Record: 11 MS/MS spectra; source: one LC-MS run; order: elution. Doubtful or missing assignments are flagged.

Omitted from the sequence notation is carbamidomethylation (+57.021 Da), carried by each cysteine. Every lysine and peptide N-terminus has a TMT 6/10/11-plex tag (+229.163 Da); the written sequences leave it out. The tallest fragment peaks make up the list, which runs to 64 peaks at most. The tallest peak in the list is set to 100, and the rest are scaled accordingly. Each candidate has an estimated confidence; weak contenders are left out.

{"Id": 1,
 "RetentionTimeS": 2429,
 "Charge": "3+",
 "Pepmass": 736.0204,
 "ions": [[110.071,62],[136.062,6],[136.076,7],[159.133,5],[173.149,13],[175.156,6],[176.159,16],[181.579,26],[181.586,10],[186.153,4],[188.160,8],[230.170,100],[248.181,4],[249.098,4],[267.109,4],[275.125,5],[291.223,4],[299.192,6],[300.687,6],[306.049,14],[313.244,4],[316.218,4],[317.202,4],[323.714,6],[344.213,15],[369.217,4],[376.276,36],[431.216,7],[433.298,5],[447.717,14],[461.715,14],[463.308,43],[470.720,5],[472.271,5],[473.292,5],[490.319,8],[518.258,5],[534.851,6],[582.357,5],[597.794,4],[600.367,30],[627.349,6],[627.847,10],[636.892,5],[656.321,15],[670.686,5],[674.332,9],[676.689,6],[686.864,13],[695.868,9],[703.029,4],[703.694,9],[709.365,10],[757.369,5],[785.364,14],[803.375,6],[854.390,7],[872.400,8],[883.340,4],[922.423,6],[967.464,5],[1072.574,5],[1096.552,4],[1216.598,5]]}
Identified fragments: 230.17 -> intact tag, 110.07 -> imm. H, 463.31 -> y2, 376.28 -> y1, 600.37 -> y3, 656.32 -> b4-H3PO4, 344.21 -> b1, 785.36 -> b5-H3PO4, 461.72 -> b6-H3PO4^2, 922.42 -> b6-H3PO4, 300.69 -> y3^2, 472.27 -> b2, 582.36 -> y3-H2O, 518.26 -> b7-H3PO4^2, 1072.57 -> y7, 703.03 -> precursor-H3PO4^3, 316.22 -> a1, 883.34 -> b5, 369.22 -> y4^2
Possible peptides:
- NQS[Phospho]DEHISTFHHSK via the M+1 peak, probability 0.95

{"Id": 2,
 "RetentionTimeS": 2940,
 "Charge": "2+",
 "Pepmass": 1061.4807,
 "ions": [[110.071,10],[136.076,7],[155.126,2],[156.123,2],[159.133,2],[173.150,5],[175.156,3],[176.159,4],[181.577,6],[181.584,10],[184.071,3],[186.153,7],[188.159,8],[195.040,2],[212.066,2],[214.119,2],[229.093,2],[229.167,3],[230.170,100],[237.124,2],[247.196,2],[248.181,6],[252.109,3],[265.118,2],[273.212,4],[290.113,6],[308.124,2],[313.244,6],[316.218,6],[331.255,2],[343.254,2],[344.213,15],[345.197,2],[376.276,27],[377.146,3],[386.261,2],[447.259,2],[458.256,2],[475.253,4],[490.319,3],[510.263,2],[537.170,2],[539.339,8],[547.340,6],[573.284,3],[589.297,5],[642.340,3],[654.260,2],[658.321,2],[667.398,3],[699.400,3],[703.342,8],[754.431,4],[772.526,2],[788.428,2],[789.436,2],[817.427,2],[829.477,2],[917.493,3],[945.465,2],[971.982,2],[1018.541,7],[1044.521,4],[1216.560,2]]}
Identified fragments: 230.17 -> intact tag, 376.28 -> y1, 344.21 -> b1, 703.34 -> b4, 547.34 -> y3, 316.22 -> a1, 589.30 -> b3, 475.25 -> b2, 490.32 -> y2, 447.26 -> a2, 945.47 -> b6
Possible peptides:
- NMNNLES[Phospho]NNM[Oxidation]SGNK via the M+1 peak, probability 0.45
- NMNNLESNNM[Oxidation]S[Phospho]GNK via the M+1 peak, probability 0.45

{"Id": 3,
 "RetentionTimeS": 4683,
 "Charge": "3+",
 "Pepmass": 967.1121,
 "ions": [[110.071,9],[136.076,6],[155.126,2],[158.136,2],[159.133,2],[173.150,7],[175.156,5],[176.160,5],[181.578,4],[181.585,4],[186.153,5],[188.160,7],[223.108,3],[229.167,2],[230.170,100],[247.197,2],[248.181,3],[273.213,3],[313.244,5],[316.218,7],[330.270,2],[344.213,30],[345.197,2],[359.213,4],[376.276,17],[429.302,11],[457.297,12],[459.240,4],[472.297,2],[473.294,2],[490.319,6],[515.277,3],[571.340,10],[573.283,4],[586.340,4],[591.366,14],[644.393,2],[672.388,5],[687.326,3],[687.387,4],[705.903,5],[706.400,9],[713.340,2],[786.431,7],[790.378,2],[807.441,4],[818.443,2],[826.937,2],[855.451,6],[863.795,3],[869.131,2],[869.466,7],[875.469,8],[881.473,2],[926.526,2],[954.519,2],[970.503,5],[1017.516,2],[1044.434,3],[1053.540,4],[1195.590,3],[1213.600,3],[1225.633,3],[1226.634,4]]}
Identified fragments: 230.17 -> intact tag, 344.21 -> b1, 376.28 -> y1, 591.37 -> y3, 457.30 -> b2, 429.30 -> a2, 571.34 -> b3, 706.40 -> y4, 316.22 -> a1, 786.43 -> b5, 855.45 -> b6-H3PO4, 490.32 -> y2, 136.08 -> imm. Y, 705.90 -> y8-H3PO4^2, 970.50 -> y6, 672.39 -> b4, 807.44 -> y5, 1053.54 -> y7-H3PO4, 954.52 -> b7-H3PO4, 644.39 -> a4, 473.29 -> y2-NH3
Possible peptides:
- NINTNS[Phospho]VGS[Phospho]DKT[Phospho]YTDTNK, probability 0.98

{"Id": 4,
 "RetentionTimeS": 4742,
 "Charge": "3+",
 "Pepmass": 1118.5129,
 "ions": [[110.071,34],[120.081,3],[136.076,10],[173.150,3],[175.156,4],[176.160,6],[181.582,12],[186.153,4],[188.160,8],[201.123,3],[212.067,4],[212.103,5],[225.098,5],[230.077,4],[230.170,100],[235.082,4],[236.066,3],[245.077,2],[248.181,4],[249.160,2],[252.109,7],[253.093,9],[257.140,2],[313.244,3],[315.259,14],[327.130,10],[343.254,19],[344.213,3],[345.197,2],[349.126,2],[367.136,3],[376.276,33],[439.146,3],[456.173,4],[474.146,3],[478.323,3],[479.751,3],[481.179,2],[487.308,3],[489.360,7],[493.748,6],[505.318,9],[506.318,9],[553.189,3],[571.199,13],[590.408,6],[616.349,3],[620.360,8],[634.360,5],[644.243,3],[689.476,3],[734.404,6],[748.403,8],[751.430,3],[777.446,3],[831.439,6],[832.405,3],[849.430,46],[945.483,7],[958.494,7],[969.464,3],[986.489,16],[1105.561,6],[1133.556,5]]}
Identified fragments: 230.17 -> intact tag, 849.43 -> b5, 110.07 -> imm. H, 376.28 -> y1, 343.25 -> b1, 986.49 -> b6, 315.26 -> a1, 571.20 -> PNDED internal, 327.13 -> PND internal, 136.08 -> imm. Y, 506.32 -> b2, 505.32 -> y2, 253.09 -> DH internal, 620.36 -> b3, 748.40 -> y4, 252.11 -> HN internal, 958.49 -> a6, 945.48 -> y6-H3PO4, 831.44 -> y5-H3PO4, 734.40 -> b4, 1105.56 -> a7, 493.75 -> b6^2, 212.10 -> PN internal, 634.36 -> y3, 1133.56 -> b7, 225.10 -> DH-CO internal, 230.08 -> ND internal, 456.17 -> PNDE internal, 120.08 -> imm. F, 832.41 -> b5-NH3, 474.15 -> NDED internal, 478.32 -> a2, 616.35 -> y3-H2O, 487.31 -> y2-H2O, 969.46 -> b6-NH3, 367.14 -> NDH internal, 245.08 -> DE internal, 481.18 -> NNDH internal
Possible peptides:
- IYNNDHFPNDEDIQIDHNT[Phospho]NEEK via the M+1 peak, probability 0.98

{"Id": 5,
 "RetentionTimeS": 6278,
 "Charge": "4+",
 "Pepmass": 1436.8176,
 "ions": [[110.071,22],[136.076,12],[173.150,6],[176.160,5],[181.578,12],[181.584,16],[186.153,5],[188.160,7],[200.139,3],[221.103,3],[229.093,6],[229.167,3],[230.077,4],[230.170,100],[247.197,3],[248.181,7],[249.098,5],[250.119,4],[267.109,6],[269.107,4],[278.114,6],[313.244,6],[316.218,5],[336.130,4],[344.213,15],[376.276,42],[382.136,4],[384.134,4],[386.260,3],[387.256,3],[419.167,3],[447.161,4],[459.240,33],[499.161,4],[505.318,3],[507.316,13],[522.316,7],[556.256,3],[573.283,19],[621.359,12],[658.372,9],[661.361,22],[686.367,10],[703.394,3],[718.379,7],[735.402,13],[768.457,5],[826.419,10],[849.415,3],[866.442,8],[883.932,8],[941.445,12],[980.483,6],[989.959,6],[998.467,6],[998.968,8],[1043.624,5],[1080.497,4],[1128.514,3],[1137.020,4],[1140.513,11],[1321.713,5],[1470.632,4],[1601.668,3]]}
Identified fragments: 230.17 -> intact tag, 376.28 -> y1, 459.24 -> b2, 661.36 -> b7^2, 110.07 -> imm. H, 573.28 -> b3, 344.21 -> b1, 507.32 -> y2, 735.40 -> y4, 621.36 -> y3, 136.08 -> imm. Y, 941.45 -> b12^2, 1140.51 -> y7, 826.42 -> b10^2, 686.37 -> b4, 658.37 -> a4, 866.44 -> y5, 998.97 -> b13^2 M+1, 883.93 -> b11^2, 522.32 -> b5^2, 718.38 -> b8^2, 278.11 -> NY internal, 980.48 -> y6, 989.96 -> b13-NH3^2, 229.09 -> NN internal, 267.11 -> EH internal, 998.47 -> b13^2, 249.10 -> EH-H2O internal, 316.22 -> a1, 1321.71 -> b7, 1043.62 -> b5, 384.13 -> HMD internal, 1137.02 -> b15^2, 230.08 -> DN internal, 250.12 -> NY-CO internal, 499.16 -> HMDD internal, 269.11 -> HM internal, 1128.51 -> b15-NH3^2, 556.26 -> b3-NH3, 849.42 -> y5-NH3
Possible peptides:
- NDNIKYDNTDDDNYNYNNINNT[Phospho]S[Phospho]NDES[Phospho]EHMDDVCNMNNMK, probability 0.25
- NDNIKYDNTDDDNYNY[Phospho]NNINNTS[Phospho]NDES[Phospho]EHMDDVCNMNNMK, probability 0.20
- NDNIKYDNTDDDNYNY[Phospho]NNINNT[Phospho]SNDES[Phospho]EHMDDVCNMNNMK, probability 0.10
- NDNIKYDNTDDDNYNY[Phospho]NNINNT[Phospho]S[Phospho]NDESEHMDDVCNMNNMK, probability 0.10

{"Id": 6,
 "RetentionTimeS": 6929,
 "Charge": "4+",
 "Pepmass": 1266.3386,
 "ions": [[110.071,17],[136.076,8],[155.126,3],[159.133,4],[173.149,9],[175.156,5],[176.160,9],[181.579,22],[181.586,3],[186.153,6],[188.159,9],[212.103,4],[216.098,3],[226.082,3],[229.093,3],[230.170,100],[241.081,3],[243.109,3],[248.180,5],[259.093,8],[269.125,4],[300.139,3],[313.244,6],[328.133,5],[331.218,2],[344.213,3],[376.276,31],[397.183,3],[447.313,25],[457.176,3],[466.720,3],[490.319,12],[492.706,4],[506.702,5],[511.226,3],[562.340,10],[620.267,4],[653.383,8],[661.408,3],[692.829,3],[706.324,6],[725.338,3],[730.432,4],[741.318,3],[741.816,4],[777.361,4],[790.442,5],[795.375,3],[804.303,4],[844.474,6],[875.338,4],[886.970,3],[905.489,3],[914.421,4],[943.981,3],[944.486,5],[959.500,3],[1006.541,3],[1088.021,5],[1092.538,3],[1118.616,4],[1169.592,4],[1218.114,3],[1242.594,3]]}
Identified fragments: 230.17 -> intact tag, 376.28 -> y1, 110.07 -> imm. H, 490.32 -> y2, 136.08 -> imm. Y, 653.38 -> y3, 706.32 -> b4-H3PO4, 790.44 -> y4, 506.70 -> b6^2, 620.27 -> b8^2, 269.13 -> PNG internal, 804.30 -> b4, 777.36 -> b5-H3PO4, 1118.62 -> y7, 914.42 -> b6-H3PO4, 875.34 -> b5, 741.82 -> b11^2 M+1, 243.11 -> NAG internal, 741.32 -> b11^2, 397.18 -> PNGQ internal, 511.23 -> PNGQN internal
Possible peptides:
- S[Phospho]YEDAHLNAGNIIYTNNEYPNGQNIEEDDDLLLTNHYNK, probability 0.85

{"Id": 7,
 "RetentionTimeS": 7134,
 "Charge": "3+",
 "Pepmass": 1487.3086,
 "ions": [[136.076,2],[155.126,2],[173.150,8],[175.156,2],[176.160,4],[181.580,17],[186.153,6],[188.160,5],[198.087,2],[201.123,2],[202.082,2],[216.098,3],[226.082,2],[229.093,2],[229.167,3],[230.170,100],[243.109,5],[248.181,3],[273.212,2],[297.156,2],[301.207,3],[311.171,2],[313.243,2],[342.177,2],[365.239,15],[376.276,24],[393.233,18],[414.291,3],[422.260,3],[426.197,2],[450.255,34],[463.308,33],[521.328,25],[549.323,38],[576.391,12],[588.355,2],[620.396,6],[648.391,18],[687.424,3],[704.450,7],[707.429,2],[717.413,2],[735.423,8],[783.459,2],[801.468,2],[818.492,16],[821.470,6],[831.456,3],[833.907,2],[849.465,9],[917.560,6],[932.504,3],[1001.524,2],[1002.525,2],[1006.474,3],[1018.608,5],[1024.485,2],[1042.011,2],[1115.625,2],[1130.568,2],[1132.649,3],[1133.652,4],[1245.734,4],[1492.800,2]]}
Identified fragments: 230.17 -> intact tag, 549.32 -> b3, 450.26 -> b2, 463.31 -> y2, 521.33 -> a3, 376.28 -> y1, 648.39 -> b4, 393.23 -> b1, 818.49 -> y5, 365.24 -> a1, 576.39 -> y3, 849.47 -> b6, 735.42 -> b5, 704.45 -> y4, 821.47 -> a6, 620.40 -> a4, 917.56 -> y6, 243.11 -> NQ internal, 1018.61 -> y7, 1133.65 -> y8 M+1, 1245.73 -> y9, 216.10 -> NT internal, 1132.65 -> y8, 422.26 -> a2, 687.42 -> y4-NH3, 831.46 -> b6-H2O, 801.47 -> y5-NH3, 717.41 -> b5-H2O, 198.09 -> NT-H2O internal, 136.08 -> imm. Y, 1115.63 -> y8-NH3, 201.12 -> TV internal, 202.08 -> SN internal, 342.18 -> VNQ internal, 707.43 -> a5, 229.09 -> NN internal
Possible peptides:
- YGVVSNMS[Phospho]EQS[Phospho]RNS[Phospho]TENVASNNDM[Oxidation]DINTVNQISK, probability 0.10
- YGVVSNM[Oxidation]S[Phospho]EQSRNS[Phospho]TENVAS[Phospho]NNDMDINTVNQISK, probability 0.10
- YGVVSNM[Oxidation]S[Phospho]EQS[Phospho]RNSTENVAS[Phospho]NNDMDINTVNQISK, probability 0.10
- YGVVSNM[Oxidation]S[Phospho]EQS[Phospho]RNS[Phospho]TENVASNNDMDINTVNQISK, probability 0.10

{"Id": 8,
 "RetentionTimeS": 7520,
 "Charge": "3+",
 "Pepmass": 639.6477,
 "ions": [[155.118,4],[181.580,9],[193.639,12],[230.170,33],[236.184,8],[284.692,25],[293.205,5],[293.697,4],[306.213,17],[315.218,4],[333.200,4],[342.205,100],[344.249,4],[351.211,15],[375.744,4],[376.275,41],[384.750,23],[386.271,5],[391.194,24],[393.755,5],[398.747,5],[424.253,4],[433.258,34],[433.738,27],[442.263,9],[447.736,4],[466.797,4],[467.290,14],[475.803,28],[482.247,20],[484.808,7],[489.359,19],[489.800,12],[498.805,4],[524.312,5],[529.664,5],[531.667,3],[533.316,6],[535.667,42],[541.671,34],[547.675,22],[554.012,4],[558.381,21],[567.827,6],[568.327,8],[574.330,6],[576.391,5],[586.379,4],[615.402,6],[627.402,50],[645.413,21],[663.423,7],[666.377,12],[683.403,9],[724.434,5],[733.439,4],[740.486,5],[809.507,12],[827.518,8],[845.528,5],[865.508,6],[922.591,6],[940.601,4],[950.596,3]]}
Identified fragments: 342.21 -> b4-H3PO4^2, 376.28 -> y1, 230.17 -> intact tag, 284.69 -> b3-H3PO4^2, 391.19 -> b4^2, 645.41 -> y4-H3PO4, 558.38 -> y3-H2O, 482.25 -> b6-H3PO4^2, 489.36 -> y2, 193.64 -> b1^2, 683.40 -> b4-H3PO4, 386.27 -> b1, 576.39 -> y3, 398.75 -> b5-H3PO4^2, 447.74 -> b5^2
Possible peptides:
- RIS[Phospho]DIS[Phospho]LS[Phospho]SLK, probability 0.65
- RIS[Phospho]DIS[Phospho]LSS[Phospho]LK, probability 0.25

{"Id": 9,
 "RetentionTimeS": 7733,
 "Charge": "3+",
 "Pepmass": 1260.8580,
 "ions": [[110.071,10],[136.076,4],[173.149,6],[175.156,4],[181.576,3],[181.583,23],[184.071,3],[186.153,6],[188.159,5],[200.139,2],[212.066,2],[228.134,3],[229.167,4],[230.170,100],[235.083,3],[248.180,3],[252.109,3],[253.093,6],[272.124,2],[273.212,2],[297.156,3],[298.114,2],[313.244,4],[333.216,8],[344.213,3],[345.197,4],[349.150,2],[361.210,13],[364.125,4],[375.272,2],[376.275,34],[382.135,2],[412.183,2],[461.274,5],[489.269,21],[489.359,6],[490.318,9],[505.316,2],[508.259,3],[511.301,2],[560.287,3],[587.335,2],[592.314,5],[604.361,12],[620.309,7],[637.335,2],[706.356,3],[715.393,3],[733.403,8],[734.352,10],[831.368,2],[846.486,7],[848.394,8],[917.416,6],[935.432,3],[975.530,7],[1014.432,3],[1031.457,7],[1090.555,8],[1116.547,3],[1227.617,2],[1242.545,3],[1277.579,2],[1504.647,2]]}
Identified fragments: 230.17 -> intact tag, 376.28 -> y1, 489.27 -> b2, 361.21 -> b1, 604.36 -> y3, 110.07 -> imm. H, 734.35 -> b4, 490.32 -> y2, 333.22 -> a1, 1090.56 -> y7, 733.40 -> y4, 848.39 -> b5, 975.53 -> y6, 1031.46 -> b7-H2O, 620.31 -> b3, 846.49 -> y5, 917.42 -> b6-H2O, 253.09 -> HD internal, 461.27 -> a2, 592.31 -> a3, 136.08 -> imm. Y, 364.13 -> HDE-H2O internal, 715.39 -> y4-H2O, 935.43 -> b6, 252.11 -> NH internal, 228.13 -> NI internal, 706.36 -> a4, 1277.58 -> b9, 831.37 -> b5-NH3, 200.14 -> NI-CO internal, 382.14 -> HDE internal, 587.34 -> y3-NH3, 1504.65 -> b11-H2O, 1227.62 -> y8
Possible peptides:
- MQMNNSNIDMNLS[Phospho]NIS[Phospho]Y[Phospho]NHDELENNK, probability 0.30
- MQMNNS[Phospho]NIDMNLS[Phospho]NIS[Phospho]YNHDELENNK, probability 0.25
- MQMNNS[Phospho]NIDMNLSNIS[Phospho]Y[Phospho]NHDELENNK, probability 0.15
- MQMNNS[Phospho]NIDMNLS[Phospho]NISY[Phospho]NHDELENNK, probability 0.15

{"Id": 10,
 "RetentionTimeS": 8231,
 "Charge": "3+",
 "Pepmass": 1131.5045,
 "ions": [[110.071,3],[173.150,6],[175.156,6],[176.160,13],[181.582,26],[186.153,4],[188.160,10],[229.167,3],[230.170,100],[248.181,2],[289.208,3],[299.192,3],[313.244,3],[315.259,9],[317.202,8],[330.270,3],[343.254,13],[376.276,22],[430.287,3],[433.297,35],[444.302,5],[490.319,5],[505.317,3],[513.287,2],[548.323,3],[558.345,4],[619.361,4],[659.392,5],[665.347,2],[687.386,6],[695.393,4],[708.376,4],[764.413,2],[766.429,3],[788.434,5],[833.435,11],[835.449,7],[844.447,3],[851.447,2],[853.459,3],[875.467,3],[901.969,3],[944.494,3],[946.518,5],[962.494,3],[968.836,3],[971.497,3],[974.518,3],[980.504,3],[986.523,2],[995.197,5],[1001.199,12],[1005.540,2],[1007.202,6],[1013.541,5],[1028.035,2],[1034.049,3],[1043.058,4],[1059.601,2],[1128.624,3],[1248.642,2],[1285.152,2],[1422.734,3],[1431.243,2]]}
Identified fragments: 230.17 -> intact tag, 433.30 -> y2, 376.28 -> y1, 343.25 -> b1, 315.26 -> a1, 687.39 -> b4, 659.39 -> a4, 444.30 -> b2, 788.43 -> b5, 695.39 -> y4, 558.35 -> b3, 944.49 -> b7-H3PO4, 548.32 -> y3, 844.45 -> b11-H3PO4^2, 875.47 -> b6, 764.41 -> y5-H3PO4
Possible peptides:
- LTNETSS[Phospho]QKEENAS[Phospho]IIS[Phospho]S[Phospho]FDGK, probability 0.30

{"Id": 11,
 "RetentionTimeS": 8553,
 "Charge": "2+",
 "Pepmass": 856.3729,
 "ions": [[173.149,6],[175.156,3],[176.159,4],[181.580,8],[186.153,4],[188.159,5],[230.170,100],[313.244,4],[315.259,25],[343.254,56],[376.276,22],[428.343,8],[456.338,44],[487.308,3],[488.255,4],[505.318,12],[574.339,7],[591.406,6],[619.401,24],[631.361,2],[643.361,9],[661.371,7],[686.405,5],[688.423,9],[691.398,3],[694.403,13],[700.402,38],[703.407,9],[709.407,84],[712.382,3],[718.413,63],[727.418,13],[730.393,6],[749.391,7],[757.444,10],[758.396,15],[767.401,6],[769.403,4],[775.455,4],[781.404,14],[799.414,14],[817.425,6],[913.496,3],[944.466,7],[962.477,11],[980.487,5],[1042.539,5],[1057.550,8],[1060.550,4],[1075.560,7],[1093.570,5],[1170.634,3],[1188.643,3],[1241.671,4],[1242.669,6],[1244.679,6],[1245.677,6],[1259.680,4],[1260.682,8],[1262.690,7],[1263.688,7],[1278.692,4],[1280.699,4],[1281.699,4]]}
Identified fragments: 230.17 -> intact tag, 343.25 -> b1, 456.34 -> b2, 315.26 -> a1, 619.40 -> b3, 376.28 -> y1, 505.32 -> y2, 688.42 -> b4-H3PO4, 428.34 -> a2, 661.37 -> y4-H3PO4, 574.34 -> y3-H3PO4, 591.41 -> a3, 487.31 -> y2-H2O
Possible peptides:
- LLYS[Phospho]S[Phospho]SS[Phospho]EK, probability 0.50
- LLYS[Phospho]SS[Phospho]S[Phospho]EK, probability 0.30
- LLYSS[Phospho]S[Phospho]S[Phospho]EK, probability 0.10
- LLYS[Phospho]S[Phospho]S[Phospho]SEK, probability 0.05

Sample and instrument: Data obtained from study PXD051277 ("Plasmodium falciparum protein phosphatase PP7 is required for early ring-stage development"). The sample derives from Plasmodium falciparum 3D7. Recorded for this sample: strain: 3D7 DiCre PP7-HA:loxP; material: schizonts (saponin-lysed parasite pellet); medium: RPMI 1640 with Albumax II in human erythrocytes; extract: SMOAC phosphopeptide enrichment, basic reversed-phase fractionation; tmt channels: vehicle (DMSO) vs rapamycin-induced PP7 disruption, 5 each; fraction: fraction 4. Protease: trypsin. The peptide ions were fragmented by HCD; the mass spectrometer was Orbitrap Eclipse.